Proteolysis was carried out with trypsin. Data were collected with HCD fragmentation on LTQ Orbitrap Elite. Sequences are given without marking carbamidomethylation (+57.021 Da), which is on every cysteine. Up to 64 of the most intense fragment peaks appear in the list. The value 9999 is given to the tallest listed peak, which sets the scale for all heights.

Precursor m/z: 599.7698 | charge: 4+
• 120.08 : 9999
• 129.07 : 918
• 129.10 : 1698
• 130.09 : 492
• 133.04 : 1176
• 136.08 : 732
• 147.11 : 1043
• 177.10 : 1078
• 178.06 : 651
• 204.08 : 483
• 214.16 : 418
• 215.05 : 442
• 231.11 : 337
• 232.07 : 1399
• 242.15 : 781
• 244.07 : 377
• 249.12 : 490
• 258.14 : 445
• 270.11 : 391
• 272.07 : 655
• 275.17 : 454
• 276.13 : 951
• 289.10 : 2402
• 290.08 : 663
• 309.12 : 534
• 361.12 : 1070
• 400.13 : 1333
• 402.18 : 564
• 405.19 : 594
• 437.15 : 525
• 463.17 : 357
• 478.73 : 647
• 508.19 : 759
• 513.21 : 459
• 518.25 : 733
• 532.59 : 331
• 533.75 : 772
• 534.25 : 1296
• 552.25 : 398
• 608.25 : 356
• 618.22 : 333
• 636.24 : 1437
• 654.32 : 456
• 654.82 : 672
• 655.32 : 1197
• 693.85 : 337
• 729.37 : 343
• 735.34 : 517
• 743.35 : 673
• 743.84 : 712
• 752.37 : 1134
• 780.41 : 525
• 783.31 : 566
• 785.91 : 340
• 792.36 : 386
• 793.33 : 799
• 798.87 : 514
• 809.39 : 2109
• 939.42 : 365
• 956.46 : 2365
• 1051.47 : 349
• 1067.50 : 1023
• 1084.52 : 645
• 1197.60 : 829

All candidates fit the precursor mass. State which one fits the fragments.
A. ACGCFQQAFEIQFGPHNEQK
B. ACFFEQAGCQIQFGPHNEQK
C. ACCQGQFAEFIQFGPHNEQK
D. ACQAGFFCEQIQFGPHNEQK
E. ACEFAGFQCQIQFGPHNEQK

E, i.e. ACEFAGFQCQIQFGPHNEQK. The counts of b and y ions that match are 13 for A, 14 for B, 12 for C, 12 for D and 17 for E.

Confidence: 99%
Ion assignments: 120.08 = imm(F) | 289.10 = internal QC | 956.46 = y(8) | 809.39 = y(7) | 129.10 = y(1)-H2O | 636.24 = b(6) | 232.07 = b(2) | 534.25 = y(9)-NH3++ | 655.32 = y(5) | 133.04 = imm(C(cam)) | 752.37 = y(6) | 361.12 = b(3) | 147.11 = y(1) | 276.13 = internal FQ | 129.07 = internal AG | 1197.60 = y(10) | 242.15 = internal QI | 533.75 = y(9)-H2O++ | 508.19 = b(4) | 518.25 = y(4) | 743.84 = y(12)++ isotope | 743.35 = y(12)++ | 654.82 = y(11)-NH3++ | 290.08 = internal CE | 272.07 = internal CE-H2O | 478.73 = y(8)++ | 1084.52 = y(9) | 405.19 = y(7)++ | 783.31 = b(7) | 402.18 = internal CQI | 437.15 = internal CEF | 735.34 = y(6)-NH3 | 798.87 = y(13)-NH3++ | 130.09 = y(1)-NH3 | 204.08 = a(2) | 654.32 = y(11)-H2O++ | 275.17 = y(2) | 258.14 = y(2)-NH3 | 214.16 = internal QI-CO | 792.36 = y(7)-NH3 | 608.25 = a(6)